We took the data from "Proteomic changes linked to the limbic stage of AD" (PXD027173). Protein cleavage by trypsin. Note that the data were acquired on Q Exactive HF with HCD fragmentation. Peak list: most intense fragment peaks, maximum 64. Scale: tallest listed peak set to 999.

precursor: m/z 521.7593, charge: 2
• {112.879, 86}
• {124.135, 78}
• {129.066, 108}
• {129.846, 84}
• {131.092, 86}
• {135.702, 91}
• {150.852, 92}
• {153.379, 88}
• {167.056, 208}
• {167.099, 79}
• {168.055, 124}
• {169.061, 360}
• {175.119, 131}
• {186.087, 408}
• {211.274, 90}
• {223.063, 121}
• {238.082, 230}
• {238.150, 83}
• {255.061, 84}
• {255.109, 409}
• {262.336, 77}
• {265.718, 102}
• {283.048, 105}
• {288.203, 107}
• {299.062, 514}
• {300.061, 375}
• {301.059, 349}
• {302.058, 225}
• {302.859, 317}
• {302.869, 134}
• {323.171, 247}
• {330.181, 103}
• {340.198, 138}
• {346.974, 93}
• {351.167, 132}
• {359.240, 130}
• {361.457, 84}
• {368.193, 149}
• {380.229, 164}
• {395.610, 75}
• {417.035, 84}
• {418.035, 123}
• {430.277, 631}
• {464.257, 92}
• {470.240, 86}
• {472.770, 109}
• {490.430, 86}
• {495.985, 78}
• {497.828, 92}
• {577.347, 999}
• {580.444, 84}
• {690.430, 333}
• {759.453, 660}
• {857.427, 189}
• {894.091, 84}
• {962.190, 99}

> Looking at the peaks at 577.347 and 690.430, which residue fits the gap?
Difference 113.083, in line with leucine or isoleucine (L/I) (residue mass 113.084).

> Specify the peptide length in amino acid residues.
Length: 9 residues.

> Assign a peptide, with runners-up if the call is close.
#1 GQS[Phospho]LFAALR	0.99

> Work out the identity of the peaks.
577.35: y5
759.45: y7-H3PO4
430.28: y4
255.11: b3-H3PO4
186.09: b2
169.06: b2-NH3
690.43: y6
857.43: y7
380.23: y7-H3PO4++
368.19: b4-H3PO4
175.12: y1
359.24: y3
472.77: precursor-H3PO4++
288.20: y2

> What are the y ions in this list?
y1, y2, y3, y4, y5, y6 and y7.

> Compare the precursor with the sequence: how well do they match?
The calculated m/z equals 521.7577; accordingly, the error equals +3.1 ppm.

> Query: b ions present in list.
b2.

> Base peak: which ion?
The ion at m/z 577.347 is y5, corresponding to the last 5 residues (FAALR), charge 1+.